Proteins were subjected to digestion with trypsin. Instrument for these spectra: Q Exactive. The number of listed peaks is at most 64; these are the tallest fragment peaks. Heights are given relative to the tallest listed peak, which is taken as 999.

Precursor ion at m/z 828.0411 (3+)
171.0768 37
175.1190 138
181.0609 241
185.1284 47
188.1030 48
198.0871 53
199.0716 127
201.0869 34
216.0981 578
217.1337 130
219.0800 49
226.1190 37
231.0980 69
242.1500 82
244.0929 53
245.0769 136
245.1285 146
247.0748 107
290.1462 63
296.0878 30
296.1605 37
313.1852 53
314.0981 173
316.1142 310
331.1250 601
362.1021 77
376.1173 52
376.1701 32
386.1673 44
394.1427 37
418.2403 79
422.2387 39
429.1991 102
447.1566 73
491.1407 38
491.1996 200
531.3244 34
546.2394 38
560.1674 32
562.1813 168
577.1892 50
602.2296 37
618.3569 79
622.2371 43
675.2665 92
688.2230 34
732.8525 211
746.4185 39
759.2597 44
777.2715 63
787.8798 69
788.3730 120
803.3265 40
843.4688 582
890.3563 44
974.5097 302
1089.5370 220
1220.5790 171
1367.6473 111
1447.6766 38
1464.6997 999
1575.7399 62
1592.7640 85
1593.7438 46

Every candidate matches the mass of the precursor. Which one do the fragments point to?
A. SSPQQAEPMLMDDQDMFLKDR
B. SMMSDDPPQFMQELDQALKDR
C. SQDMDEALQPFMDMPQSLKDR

Best fit: C

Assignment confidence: confident
Peak assignments:
175.1190 y1 +R
290.1462 y2 +D
418.2403 y3 +K
531.3244 y4 +L
618.3569 y5 +S
746.4185 y6 +Q
843.4688 y7 +P
422.2387 y7(2+)
974.5097 y8 +M
1089.5370 y9 +D
1220.5790 y10 +M
1367.6473 y11 +F
1464.6997 y12 +P
732.8525 y12(2+)
1592.7640 y13 +Q
216.0981 b2 +SQ
331.1250 b3 +D
577.1892 b5 +MD
777.2715 b7 +EA
890.3563 b8 +L
1447.6766 y12-NH3
1575.7399 y13-NH3
787.8798 y13-H2O(2+)
788.3730 y13-NH3(2+)
198.0871 b2-H2O
199.0716 b2-NH3
314.0981 b3-NH3
560.1674 b5-NH3
688.2230 b6-H2O
759.2597 b7-H2O
188.1030 a2
185.1284 internal-AL
201.0869 internal-EA
217.1337 internal-PF-CO
219.0800 internal-DM-CO
226.1190 internal-QP
242.1500 internal-LQ
244.0929 internal-QD
245.0769 internal-DE
245.1285 internal-PF
247.0748 internal-DM
313.1852 internal-ALQ
316.1142 internal-DEA
362.1021 internal-DMD
376.1173 internal-MDE
376.1701 internal-PFM
394.1427 internal-FMD
429.1991 internal-DEAL
447.1566 internal-MDEA
491.1407 internal-DMDE
491.1996 internal-PFMD
622.2371 internal-PFMDM